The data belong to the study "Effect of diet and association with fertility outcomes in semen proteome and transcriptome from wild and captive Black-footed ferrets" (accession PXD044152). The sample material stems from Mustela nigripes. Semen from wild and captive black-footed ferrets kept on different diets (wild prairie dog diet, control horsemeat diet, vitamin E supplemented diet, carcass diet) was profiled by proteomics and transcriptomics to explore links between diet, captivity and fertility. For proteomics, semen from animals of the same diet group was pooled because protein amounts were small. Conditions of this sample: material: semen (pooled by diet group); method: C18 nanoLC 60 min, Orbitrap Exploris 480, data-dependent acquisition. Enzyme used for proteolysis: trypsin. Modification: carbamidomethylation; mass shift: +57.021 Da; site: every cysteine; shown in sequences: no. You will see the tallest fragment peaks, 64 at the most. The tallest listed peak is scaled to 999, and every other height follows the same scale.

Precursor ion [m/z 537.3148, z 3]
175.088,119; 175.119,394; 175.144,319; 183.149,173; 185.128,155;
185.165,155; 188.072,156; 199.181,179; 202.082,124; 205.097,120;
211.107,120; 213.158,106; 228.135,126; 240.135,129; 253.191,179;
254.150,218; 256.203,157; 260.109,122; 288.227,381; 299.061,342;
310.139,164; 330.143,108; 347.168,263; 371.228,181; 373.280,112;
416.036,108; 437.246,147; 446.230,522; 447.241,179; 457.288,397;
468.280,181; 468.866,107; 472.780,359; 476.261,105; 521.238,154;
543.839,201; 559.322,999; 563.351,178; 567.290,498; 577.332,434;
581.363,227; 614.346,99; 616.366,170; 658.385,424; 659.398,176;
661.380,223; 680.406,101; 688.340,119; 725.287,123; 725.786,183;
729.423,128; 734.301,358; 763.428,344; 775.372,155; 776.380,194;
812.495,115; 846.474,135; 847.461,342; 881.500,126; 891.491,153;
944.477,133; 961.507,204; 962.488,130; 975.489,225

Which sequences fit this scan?
EKIPIVSNAVLVGDR 99%

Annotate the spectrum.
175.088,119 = unknown; 175.119,394 = y1; 175.144,319 = unknown; 183.149,173 = unknown; 185.128,155 = unknown;
185.165,155 = unknown; 188.072,156 = unknown; 199.181,179 = unknown; 202.082,124 = unknown; 205.097,120 = unknown;
211.107,120 = unknown; 213.158,106 = unknown; 228.135,126 = unknown; 240.135,129 = b2-H2O; 253.191,179 = unknown;
254.150,218 = unknown; 256.203,157 = unknown; 260.109,122 = unknown; 288.227,381 = unknown; 299.061,342 = unknown;
310.139,164 = unknown; 330.143,108 = y3-NH3; 347.168,263 = y3; 371.228,181 = b3; 373.280,112 = unknown;
416.036,108 = unknown; 437.246,147 = unknown; 446.230,522 = y4; 447.241,179 = unknown; 457.288,397 = unknown;
468.280,181 = b4; 468.866,107 = unknown; 472.780,359 = unknown; 476.261,105 = unknown; 521.238,154 = unknown;
543.839,201 = unknown; 559.322,999 = y5; 563.351,178 = b5-H2O; 567.290,498 = unknown; 577.332,434 = unknown;
581.363,227 = b5; 614.346,99 = unknown; 616.366,170 = unknown; 658.385,424 = y6; 659.398,176 = unknown;
661.380,223 = unknown; 680.406,101 = unknown; 688.340,119 = unknown; 725.287,123 = unknown; 725.786,183 = unknown;
729.423,128 = y7; 734.301,358 = unknown; 763.428,344 = unknown; 775.372,155 = unknown; 776.380,194 = unknown;
812.495,115 = unknown; 846.474,135 = unknown; 847.461,342 = unknown; 881.500,126 = b8; 891.491,153 = unknown;
944.477,133 = unknown; 961.507,204 = unknown; 962.488,130 = unknown; 975.489,225 = unknown

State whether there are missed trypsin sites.
Missed after K2; count 1.

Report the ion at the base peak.
m/z 559.322 represents y5, namely the last 5 residues (LVGDR), charge 1+.

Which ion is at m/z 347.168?
For m/z 347.168, the assignment is y3: the last 3 residues (GDR), charge 1+.